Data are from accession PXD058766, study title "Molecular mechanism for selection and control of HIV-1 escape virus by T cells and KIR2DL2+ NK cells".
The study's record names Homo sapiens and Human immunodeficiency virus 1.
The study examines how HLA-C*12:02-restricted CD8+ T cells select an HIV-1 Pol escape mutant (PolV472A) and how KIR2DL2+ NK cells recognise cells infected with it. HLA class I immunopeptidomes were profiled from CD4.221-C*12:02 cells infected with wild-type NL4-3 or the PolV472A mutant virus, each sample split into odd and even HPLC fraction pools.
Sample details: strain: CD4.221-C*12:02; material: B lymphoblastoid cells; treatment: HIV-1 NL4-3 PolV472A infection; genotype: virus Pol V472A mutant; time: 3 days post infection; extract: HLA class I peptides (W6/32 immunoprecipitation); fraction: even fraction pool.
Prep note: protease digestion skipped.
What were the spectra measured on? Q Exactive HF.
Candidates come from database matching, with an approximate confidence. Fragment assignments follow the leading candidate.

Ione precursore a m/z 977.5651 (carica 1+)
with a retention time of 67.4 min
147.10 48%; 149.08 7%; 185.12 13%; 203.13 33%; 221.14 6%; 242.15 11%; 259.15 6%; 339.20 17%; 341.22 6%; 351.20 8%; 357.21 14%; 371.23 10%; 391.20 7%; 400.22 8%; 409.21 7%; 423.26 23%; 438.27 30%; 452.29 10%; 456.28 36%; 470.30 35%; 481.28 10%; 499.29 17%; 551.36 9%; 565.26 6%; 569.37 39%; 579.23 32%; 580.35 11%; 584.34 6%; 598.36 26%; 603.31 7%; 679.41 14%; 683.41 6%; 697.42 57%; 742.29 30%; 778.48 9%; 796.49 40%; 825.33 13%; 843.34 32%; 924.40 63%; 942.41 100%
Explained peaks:
mz,ion
341.22,int. IQV
357.21,int. VVSA
371.23,int. VSAI
391.20,y3-18
400.22,int. SAIQ
409.21,y3
438.27,b5-18
456.28,b5
551.36,b6-18
569.37,b6
679.41,b7-18
697.42,b7
778.48,b8-18
796.49,b8
Best match: VVVSAIQVY
Confidence in the match: 0.99
Could also be: none found
Calculated monoisotopic mass: 976.5593 Da | Share of listed intensity explained: 33% | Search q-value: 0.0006 | Protein match: Transmembrane emp24 domain-containing protein 5 (TMED5, Q9Y3A6) | Residues: 207-215 | Organism: Homo sapiens | Measured neutral mass: 976.558 Da